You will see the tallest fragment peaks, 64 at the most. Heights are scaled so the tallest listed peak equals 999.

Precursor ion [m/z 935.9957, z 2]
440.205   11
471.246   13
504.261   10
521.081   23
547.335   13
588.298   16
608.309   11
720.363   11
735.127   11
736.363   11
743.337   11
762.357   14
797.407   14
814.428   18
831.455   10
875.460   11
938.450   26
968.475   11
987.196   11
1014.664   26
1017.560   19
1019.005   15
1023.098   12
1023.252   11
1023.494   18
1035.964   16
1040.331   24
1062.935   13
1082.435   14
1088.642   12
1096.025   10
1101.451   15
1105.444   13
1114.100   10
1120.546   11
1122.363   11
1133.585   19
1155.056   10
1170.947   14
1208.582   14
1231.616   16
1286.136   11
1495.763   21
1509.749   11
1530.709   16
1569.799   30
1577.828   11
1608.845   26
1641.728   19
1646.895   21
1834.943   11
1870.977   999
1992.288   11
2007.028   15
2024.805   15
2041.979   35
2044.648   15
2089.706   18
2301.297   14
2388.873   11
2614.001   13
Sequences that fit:
- VYISYLDSVHFFRPK	90%
Modified residues: none
Chemical formula: C91H131N21O22
Error: -0.5 ppm
Share of listed intensity explained: 58%
Protein's organism: Mus musculus
Neutral mass: 1869.977 Da
Stretches of unproven order: V1-Y2, S4-D7, S8-V9, H10-F11, R13-K15
Labelled peaks:
  547.335 y4
  831.455 y6
  1017.560 y8
  1495.763 y12
  1608.845 y13
  736.363 b12^2
  608.309 b5-H2O
  1870.977 parent

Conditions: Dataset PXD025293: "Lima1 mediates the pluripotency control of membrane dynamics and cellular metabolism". The material is from Mus musculus. The study examines the role of Lima1 in mouse embryos and pluripotent stem cells, including its control by the naive pluripotency circuit and its function in membrane blebbing and mitochondrial energetics. This proteomics dataset identifies potential Lima1 interactors by proximity-dependent biotinylation followed by enrichment of biotinylated peptides. Sample conditions: treatment: proximity-dependent biotinylation of Lima1 interactors; extract: anti-biotin antibody enrichment of biotinylated peptides. Proteolytic enzyme: trypsin. The instrument used was timsTOF Pro. The software merged each recognised isotope cluster into one peak at charge 1.